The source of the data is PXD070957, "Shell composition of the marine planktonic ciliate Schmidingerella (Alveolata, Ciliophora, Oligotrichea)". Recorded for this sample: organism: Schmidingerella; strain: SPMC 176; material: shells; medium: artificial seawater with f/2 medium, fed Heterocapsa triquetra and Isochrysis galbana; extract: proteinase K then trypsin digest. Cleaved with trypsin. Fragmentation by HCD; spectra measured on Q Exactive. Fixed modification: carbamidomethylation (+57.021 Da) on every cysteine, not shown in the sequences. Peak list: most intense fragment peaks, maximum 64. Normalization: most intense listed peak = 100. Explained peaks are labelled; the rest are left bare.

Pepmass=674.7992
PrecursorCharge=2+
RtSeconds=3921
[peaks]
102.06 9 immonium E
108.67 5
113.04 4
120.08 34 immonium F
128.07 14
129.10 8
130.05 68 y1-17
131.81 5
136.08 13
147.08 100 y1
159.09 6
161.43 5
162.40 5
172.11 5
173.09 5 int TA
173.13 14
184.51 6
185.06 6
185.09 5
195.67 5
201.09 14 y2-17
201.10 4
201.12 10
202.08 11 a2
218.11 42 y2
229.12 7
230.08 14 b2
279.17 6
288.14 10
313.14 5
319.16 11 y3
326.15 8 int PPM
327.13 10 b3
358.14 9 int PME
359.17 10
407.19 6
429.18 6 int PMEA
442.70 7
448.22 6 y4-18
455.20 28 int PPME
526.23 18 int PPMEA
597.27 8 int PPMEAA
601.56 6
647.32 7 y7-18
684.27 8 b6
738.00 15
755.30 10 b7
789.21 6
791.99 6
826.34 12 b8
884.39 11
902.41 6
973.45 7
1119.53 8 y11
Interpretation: NDPPMEAAGFTAQ, 99%
Mods: none
Formula: C57H85N15O21S
Precursor mass error: +5.4 ppm
Explained intensity: 66%
Bonds covered: 8 of 12
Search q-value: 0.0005
Precursor neutral mass: 1347.584 Da